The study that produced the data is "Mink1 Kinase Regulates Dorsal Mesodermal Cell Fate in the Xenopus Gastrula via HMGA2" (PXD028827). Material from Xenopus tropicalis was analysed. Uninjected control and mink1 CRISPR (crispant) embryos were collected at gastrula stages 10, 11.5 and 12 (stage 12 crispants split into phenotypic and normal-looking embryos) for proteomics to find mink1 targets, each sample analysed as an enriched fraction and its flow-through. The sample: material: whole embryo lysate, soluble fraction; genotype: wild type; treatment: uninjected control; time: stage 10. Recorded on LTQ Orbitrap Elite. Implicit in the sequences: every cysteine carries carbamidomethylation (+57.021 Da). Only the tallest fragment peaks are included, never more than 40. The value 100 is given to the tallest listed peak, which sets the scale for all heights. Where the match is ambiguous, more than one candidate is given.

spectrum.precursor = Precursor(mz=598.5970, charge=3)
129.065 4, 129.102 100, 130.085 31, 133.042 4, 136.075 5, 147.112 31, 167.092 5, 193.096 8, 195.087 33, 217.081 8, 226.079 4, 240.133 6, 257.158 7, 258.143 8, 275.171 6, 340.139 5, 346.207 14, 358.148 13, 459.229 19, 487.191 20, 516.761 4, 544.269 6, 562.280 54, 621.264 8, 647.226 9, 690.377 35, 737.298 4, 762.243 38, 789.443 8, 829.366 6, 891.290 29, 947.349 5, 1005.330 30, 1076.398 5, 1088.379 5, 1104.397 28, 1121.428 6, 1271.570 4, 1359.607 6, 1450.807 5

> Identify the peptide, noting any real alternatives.
HGYECDENVKSEAQK
Confidence in the match: 99%
Close rivals: none found

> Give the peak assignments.
y(1)-H2O at 129.102 | y(5) at 562.280 | b(6) at 762.243 | y(6) at 690.377 | b(2) at 195.087 | y(1) at 147.112 | y(1)-NH3 at 130.085 | b(8) at 1005.330 | b(7) at 891.290 | b(9) at 1104.397 | b(4) at 487.191 | y(3) at 346.207 | b(3) at 358.148 | b(5) at 647.226 | SE internal at 217.081 | y(2)-NH3 at 258.143 | y(7) at 789.443 | y(2)-H2O at 257.158 | y(5)-H2O at 544.269 | y(2) at 275.171 | a(9) at 1076.398 | a(2) at 167.092 | b(3)-H2O at 340.139 | immonium Y at 136.075 | immonium C(cam) at 133.042 | y(9)^2+ at 516.761

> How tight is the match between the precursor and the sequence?
A theoretical m/z of 598.5968 puts the error at +0.3 ppm.